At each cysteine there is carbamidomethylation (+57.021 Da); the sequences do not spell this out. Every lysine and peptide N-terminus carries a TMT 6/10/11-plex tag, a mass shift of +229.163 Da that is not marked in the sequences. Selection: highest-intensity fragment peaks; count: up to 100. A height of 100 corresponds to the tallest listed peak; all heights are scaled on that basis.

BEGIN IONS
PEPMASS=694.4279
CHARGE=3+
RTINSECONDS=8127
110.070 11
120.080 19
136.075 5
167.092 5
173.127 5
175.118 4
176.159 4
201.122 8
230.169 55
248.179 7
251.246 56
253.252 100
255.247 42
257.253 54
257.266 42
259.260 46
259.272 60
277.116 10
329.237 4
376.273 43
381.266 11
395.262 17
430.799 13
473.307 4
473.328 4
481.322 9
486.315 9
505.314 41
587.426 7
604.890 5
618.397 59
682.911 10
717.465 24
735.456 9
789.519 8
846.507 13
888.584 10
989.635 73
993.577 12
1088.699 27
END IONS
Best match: KTTVTVFEVLEK
Confidence: 99%
Also possible: -
Elemental formula: C88[13C]12H168N17[15N]3O26 | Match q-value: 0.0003 | Measured neutral mass: 2080.262 Da | Order taken from the database: none
Peak assignments: imm F at 120.080; intact tag at 230.169; y1 at 376.273; b3²⁺ at 395.262; b5-H2O²⁺ at 486.315; y2 at 505.314; b1 at 587.426; y3 at 618.397; b8²⁺ at 682.911; y4 at 717.465; b3 at 789.519; y5 at 846.507; b4 at 888.584; b5 at 989.635; y6 at 993.577; b6 at 1088.699

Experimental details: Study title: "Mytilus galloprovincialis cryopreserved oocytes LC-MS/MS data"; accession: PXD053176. The sample was sourced from Mytilus galloprovincialis. Experimental condition: material: oocytes; multiplexed conditions: seawater control, DMSO 1.5 M, ethylene glycol 1.5 M, each cryoprotectant with flash freezing or monitored slow freezing; fraction: 7. Proteolysis was carried out with trypsin. Instrument = LTQ Orbitrap Elite.